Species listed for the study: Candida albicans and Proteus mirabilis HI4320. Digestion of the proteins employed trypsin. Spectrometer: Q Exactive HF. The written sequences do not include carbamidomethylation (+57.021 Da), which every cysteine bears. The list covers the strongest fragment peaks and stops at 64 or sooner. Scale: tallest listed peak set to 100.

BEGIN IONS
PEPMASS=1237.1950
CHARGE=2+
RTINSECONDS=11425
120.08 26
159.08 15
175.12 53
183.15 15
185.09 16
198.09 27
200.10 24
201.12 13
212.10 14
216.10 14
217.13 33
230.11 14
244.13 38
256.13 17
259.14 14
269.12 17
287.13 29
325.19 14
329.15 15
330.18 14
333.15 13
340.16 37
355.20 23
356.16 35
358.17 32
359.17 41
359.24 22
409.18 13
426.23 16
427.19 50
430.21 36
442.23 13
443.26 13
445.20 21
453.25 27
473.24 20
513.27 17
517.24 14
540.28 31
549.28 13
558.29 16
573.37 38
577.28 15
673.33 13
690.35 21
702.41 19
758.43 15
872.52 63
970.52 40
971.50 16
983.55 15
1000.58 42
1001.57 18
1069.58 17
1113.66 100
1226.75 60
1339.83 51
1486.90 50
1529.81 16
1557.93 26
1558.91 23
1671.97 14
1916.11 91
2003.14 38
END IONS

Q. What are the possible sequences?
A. {"GTGAALSPFNAFLILQGLETLALR": "almost certain"}

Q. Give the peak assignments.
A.
1113.66 → y10
1916.11 → y17
872.52 → y8
1226.75 → y11
175.12 → y1
1339.83 → y12
1486.90 → y13
1000.58 → y9
359.17 → internal-PFN
2003.14 → y18
573.37 → y5
340.16 → b5-H2O
430.21 → internal-PFNA
358.17 → b5
540.28 → b7-H2O
287.13 → b4
198.09 → b3-H2O
453.25 → b6-H2O
120.08 → F immonium
1557.93 → y14
200.10 → internal-GAA
359.24 → y3
702.41 → y6
269.12 → b4-H2O
558.29 → b7
185.09 → internal-SP
577.28 → internal-PFNAF
159.08 → b2
983.55 → y9-NH3
330.18 → a5
1671.97 → y15
212.10 → internal-TGA-H2O
230.11 → internal-TGA
216.10 → b3
259.14 → a4
201.12 → internal-LS
333.15 → internal-FNA

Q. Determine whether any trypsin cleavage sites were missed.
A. The peptide contains none.